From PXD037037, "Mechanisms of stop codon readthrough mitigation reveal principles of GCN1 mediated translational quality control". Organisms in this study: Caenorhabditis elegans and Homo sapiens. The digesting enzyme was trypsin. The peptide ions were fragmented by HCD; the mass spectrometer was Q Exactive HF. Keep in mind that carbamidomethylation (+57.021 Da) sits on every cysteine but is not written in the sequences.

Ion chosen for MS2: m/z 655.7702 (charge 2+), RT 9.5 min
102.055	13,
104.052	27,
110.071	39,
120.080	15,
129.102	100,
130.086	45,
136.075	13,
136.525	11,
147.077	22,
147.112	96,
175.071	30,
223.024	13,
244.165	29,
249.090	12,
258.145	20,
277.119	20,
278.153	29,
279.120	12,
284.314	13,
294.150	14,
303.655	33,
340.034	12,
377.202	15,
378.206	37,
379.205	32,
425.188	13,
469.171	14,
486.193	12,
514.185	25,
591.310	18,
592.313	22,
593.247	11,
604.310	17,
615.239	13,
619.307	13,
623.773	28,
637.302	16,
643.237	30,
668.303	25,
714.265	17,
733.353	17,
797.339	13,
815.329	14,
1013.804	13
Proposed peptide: SSSDHEATAM[Oxidation]MK
Estimated probability: 0.65
Other contenders: SSSDHEATAMM[Oxidation]K (0.35)
The fragments leave the site open.
Source protein: Outer mitochondrial transmembrane helix translocase (ATAD1, Q8NBU5); Organism: Homo sapiens; Precursor neutral mass: 1309.526 Da
Matched peaks (first sequence):
129.102 y1-H2O
147.112 y1
130.086 y1-NH3
110.071 immonium H
175.071 b2
643.237 b6
278.153 y2
623.773 parent-CH4SO(2+)
104.052 immonium M
514.185 b5
668.303 y6
147.077 a2
604.310 y6-CH4SO
733.353 y7-CH4SO
714.265 b7
815.329 b8
102.055 immonium E
425.188 y3
615.239 a6
797.339 y7
486.193 a5